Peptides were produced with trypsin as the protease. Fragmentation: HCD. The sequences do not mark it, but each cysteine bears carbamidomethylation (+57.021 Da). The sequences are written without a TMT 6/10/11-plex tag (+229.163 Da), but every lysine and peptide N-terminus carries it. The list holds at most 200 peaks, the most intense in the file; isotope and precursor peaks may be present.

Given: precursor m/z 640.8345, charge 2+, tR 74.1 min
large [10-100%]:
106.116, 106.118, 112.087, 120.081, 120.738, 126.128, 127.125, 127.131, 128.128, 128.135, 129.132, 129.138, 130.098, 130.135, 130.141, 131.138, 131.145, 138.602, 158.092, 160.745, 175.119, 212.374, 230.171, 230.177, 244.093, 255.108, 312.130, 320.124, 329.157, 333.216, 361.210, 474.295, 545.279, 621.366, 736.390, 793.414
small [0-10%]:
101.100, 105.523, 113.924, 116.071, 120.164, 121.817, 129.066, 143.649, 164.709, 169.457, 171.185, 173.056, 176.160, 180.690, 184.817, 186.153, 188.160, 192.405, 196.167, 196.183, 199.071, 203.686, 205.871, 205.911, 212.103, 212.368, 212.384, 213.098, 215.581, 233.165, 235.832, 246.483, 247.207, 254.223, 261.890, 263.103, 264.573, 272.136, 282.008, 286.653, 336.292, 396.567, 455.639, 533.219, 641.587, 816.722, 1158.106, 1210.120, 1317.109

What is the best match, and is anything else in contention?
MLFDGAAGNR
Certainty: 99%

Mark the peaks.
112.087 [imm R-NH3], 120.081 [imm F], 126.128 [tag reporter], 127.125 [tag reporter], 127.131 [tag reporter], 128.128 [tag reporter], 128.135 [tag reporter], 129.132 [tag reporter], 129.138 [tag reporter], 130.135 [tag reporter], 130.141 [tag reporter], 131.138 [tag reporter], 131.145 [tag reporter], 158.092 [y1-NH3+], 175.119 [y1+], 230.171 [cleaved tag], 244.093 [internal-DGA], 272.136 [y2-NH3+], 320.124 [internal-FDG], 329.157 [y3-NH3+], 333.216 [a1+], 361.210 [b1+], 474.295 [b2+], 545.279 [y6+], 621.366 [b3+], 736.390 [b4+], 793.414 [b5+]

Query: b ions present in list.
b1, b2, b3, b4 and b5.